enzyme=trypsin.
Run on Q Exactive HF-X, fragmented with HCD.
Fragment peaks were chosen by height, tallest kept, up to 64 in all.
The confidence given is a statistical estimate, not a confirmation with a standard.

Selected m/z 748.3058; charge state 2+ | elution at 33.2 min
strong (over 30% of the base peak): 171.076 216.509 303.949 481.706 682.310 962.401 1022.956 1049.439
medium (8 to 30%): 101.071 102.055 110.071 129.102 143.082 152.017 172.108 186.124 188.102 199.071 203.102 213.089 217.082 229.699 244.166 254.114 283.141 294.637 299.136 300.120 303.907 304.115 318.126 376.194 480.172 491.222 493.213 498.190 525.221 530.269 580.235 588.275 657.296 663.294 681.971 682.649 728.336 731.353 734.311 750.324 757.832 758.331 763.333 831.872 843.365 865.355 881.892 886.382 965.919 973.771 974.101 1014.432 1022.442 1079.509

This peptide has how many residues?
13 residues long.

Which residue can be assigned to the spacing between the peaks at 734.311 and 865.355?
The match is methionine (M): gap 131.044, residue mass 131.040.

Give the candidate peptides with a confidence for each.
- ETSESPMC[Carbamidomethyl]ESNPK (prob. 0.99)

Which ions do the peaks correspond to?
- y2, 244.166
- y6, 734.311
- y7, 865.355
- y8, 962.401
- y8++, 481.706
- y9, 1049.439
- y9++, 525.221
- b3, 318.126
- y1-H2O, 129.102
- b2-H2O, 213.089
- b3-H2O, 300.120
- a1, 102.055
- a2, 203.102
- int SNP, 299.136
- int SES, 304.115

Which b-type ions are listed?
b3.

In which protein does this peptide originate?
G patch domain-containing protein 8 (Gpatch8, A2A6A1), residues 499 to 511.